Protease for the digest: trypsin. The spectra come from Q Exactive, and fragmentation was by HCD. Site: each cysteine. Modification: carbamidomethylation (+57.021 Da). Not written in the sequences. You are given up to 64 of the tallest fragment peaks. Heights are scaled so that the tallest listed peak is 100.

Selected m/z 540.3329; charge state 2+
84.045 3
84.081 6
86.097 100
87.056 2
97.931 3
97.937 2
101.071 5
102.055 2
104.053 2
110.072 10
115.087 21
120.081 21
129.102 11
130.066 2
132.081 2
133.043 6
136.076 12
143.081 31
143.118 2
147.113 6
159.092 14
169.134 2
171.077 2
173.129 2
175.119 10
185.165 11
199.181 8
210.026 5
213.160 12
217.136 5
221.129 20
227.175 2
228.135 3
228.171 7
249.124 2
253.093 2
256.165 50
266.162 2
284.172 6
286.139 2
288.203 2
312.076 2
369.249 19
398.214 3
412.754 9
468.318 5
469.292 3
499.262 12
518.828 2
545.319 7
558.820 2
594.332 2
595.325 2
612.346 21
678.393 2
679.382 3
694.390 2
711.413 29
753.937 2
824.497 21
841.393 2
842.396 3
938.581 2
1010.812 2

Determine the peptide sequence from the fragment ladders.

The 2+ precursor at m/z 540.3329 corresponds to a neutral mass of 1078.651 Da.

y ions read from the C-terminal end; the starting point is water plus a proton (19.018):
y1 147.113: +128.095 = K
y2 284.172: +137.059 = H
y3 398.214: +114.042 = N
y4 499.262: +101.048 = T
y5 612.346: +113.084 = L/I
y6 711.413: +99.067 = V
y7 824.497: +113.084 = L/I
Beyond the last y ion, up to the whole peptide (MH+): 255.16 = a mass that would fit R + V

b ladder as read from the N-terminus, with a proton (1.007) as the base:
b 143.081: +142.074 = tentatively A + A
b 256.165: +113.084 = L/I
b 369.249: +113.084 = L/I
b 468.318: +99.069 = V

Sequence with mass gaps: [142.074 Da]LLVLTNHK. Each L may be isoleucine.

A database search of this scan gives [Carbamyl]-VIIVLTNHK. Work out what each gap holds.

Gap 142.074 -> [Carbamyl]-V (142.074)
Total: 1078.650 Da calculated, 1078.651 Da from the precursor.

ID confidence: 0.90
Interpreted peaks: 147.113 is y1 | 284.172 is y2 | 398.214 is y3 | 499.262 is y4 | 612.346 is y5 | 711.413 is y6 | 824.497 is y7 | 412.754 is y7++ | 469.292 is y8++ | 143.081 is b1 | 256.165 is b2 | 369.249 is b3 | 468.318 is b4 | 129.102 is y1-H2O | 266.162 is y2-H2O | 594.332 is y5-H2O | 595.325 is y5-NH3 | 694.390 is y6-NH3 | 115.087 is a1 | 228.171 is a2 | 185.165 is int. IV-CO | 199.181 is int. II-CO | 213.160 is int. IV | 227.175 is int. II | 84.081 is imm(K-NH3) | 86.097 is imm(L/I) | 87.056 is imm(N) | 110.072 is imm(H)